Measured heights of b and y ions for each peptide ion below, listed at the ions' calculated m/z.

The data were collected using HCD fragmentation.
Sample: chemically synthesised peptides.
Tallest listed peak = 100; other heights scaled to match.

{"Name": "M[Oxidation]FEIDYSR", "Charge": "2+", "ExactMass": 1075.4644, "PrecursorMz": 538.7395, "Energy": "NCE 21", "mz_values": [175.119,262.151,295.111,424.154,425.214,537.238,540.241,652.265,653.325,782.368,815.328,929.436], "intensity_values": [3,11,82,55,22,17,76,10,89,100,3,19], "annotation": ["y1","y2","b2","b3","y3","b4","y4","b5","y5","y6","b6","y7"]}

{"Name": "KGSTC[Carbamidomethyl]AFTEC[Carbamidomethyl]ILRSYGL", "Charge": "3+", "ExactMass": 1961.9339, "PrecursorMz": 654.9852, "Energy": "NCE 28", "mz_values": [132.102,137.081,189.123,303.139,352.187,354.706,376.673,411.248,427.197,439.219,491.263,491.719,534.234,571.734,595.320,605.271,708.404,752.340,762.869,806.385,821.488,853.387,887.916,916.427,981.519,982.430,1110.561,1142.460,1211.609], "intensity_values": [46,2,66,5,6,3,5,5,15,7,11,7,7,4,46,38,100,37,47,39,47,22,69,62,49,31,15,18,7], "annotation": ["y1","b3++","y2","b6++","y3","y6++","b7++","y7++","b8++","y4","y8++","b9++","b5","b10++","y5","b6","y6","b7","b13++","b14++","y7","b8","b15++","b16++","y8","b9","y9","b10","y10"]}

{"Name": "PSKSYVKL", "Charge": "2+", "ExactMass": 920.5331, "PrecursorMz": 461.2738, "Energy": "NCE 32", "mz_values": [132.102,185.092,260.197,313.187,359.265,369.231,395.727,400.219,412.747,522.329,563.282,609.361,662.351,737.456,790.446,824.488], "intensity_values": [46,62,100,45,20,8,68,30,9,24,57,24,96,76,8,80], "annotation": ["y1","b2","y2","b3","y3","y6++","b7++","b4","y7++","y4","b5","y5","b6","y6","b7","y7"]}

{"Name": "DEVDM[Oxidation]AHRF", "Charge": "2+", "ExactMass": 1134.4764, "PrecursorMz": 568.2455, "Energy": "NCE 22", "mz_values": [166.086,245.077,322.187,339.163,344.145,396.677,446.211,459.172,459.246,485.706,510.732,530.283,606.208,792.346,814.304,891.414,970.405], "intensity_values": [2,75,45,6,22,23,100,18,28,80,39,25,8,65,25,27,1], "annotation": ["y1","b2","y2","y5++","b3","y6++","y7++","b4","y3","b8++","y8++","y4","b5","y6","b7","y7","b8"]}

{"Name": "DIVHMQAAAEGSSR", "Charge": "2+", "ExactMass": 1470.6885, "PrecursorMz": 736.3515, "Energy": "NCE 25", "mz_values": [465.246,572.762,596.286,622.296,678.838,748.358,876.417,1007.457], "intensity_values": [33,100,17,50,17,33,50,50], "annotation": ["b4","y11++","b5","y12++","y13++","y8","y9","y10"]}

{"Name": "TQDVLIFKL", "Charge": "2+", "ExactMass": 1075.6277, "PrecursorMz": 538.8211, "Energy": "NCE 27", "mz_values": [132.102,230.114,260.197,345.140,407.265,444.209,473.274,488.297,520.349,557.293,633.433,670.377,732.502,817.445,847.529,975.587], "intensity_values": [4,58,24,25,35,13,2,6,21,13,30,9,16,6,100,4], "annotation": ["y1","b2","y2","b3","y3","b4","b8++","y8++","y4","b5","y5","b6","y6","b7","y7","y8"]}

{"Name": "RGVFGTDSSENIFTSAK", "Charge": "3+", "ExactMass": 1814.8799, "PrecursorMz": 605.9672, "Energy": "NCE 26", "mz_values": [147.113,218.150,305.182,309.672,313.198,333.695,367.185,390.716,406.230,410.701,455.237,460.267,498.753,517.288,518.738,542.269,553.298,575.760,618.336,632.302,666.382,733.363,756.360,780.425,820.395,835.394,907.427,909.468,996.500,1036.469,1083.532,1150.512,1198.559,1263.596], "intensity_values": [6,7,17,2,16,1,5,2,31,9,1,22,1,20,2,4,100,15,25,14,28,57,2,75,29,2,23,36,24,19,13,29,2,2], "annotation": ["y1","y2","y3","b6++","b3","y6++","b7++","y7++","y4","b8++","y8++","b4","y9++","b5","b10++","y10++","y5","b11++","b6","b12++","y6","b7","b14++","y7","b8","b16++","b9","y8","y9","b10","y10","b11","y11","b12"]}

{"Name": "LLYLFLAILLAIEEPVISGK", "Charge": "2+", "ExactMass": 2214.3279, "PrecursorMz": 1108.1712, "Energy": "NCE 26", "mz_values": [204.134,291.166,390.239,404.250,600.372,650.391,729.414,763.475,834.512,858.457,947.596,971.541,1042.578,1060.681,1155.662,1173.765,1244.802,1268.746,1357.886,1381.830,1452.867,1713.024], "intensity_values": [14,45,7,6,54,19,43,8,52,55,77,77,100,84,70,38,40,51,14,25,17,5], "annotation": ["y2","y3","b3","y4","y6","b5","y7","b6","b7","y8","b8","y9","y10","b9","y11","b10","b11","y12","b12","y13","y14","y16"]}

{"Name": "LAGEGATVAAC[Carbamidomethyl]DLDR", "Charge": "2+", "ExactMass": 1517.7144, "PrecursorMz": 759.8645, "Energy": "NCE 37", "mz_values": [175.119,185.128,242.150,290.146,371.193,403.230,428.214,499.251,518.257,678.288,749.325,820.362,919.430,1020.478,1091.515,1148.536,1277.579,1334.600,1405.638], "intensity_values": [60,35,30,6,4,43,2,1,10,18,41,100,46,55,16,44,4,17,4], "annotation": ["y1","b2","b3","y2","b4","y3","b5","b6","y4","y5","y6","y7","y8","y9","y10","y11","y12","y13","y14"]}

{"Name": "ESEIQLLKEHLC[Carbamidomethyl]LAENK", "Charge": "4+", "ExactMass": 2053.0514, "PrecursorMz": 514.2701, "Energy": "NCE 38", "mz_values": [147.113,217.082,261.156,346.124,390.198,461.235,492.750,557.271,574.320,604.320,677.861,734.350,798.432,847.434,984.493,1113.536,1207.632,1241.631], "intensity_values": [55,35,100,2,20,46,17,10,42,3,40,60,4,31,22,16,3,8], "annotation": ["y1","b2","y2","b3","y3","y4","y8++","y9++","y5","b10++","y11++","y6","y13++","y7","y8","y9","b10","y10"]}

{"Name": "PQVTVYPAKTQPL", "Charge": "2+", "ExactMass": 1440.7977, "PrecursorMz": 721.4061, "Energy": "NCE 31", "mz_values": [132.102,226.119,229.155,325.187,357.213,426.235,525.303,543.303,586.356,607.332,657.393,688.366,754.446,856.456,917.509,1016.578,1085.599,1117.625,1213.658,1216.694], "intensity_values": [2,100,76,59,2,20,13,3,6,6,2,16,48,3,41,8,3,21,24,18], "annotation": ["y1","b2","y2","b3","y3","b4","b5","b10++","y5","b11++","y6","b6","y7","b8","y8","y9","b10","y10","b11","y11"]}

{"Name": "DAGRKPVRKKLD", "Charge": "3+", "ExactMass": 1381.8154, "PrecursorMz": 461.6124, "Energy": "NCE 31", "mz_values": [134.045,187.071,247.129,375.224,400.194,428.274,440.759,492.322,503.319,504.807,528.289,568.854,598.883,625.396,634.401,855.541], "intensity_values": [50,11,19,6,6,17,11,8,6,19,8,100,25,42,17,6], "annotation": ["y1","b2","y2","y3","b4","y7++","b8++","y8++","y4","b9++","b5","b10++","y10++","b11++","y11++","y7"]}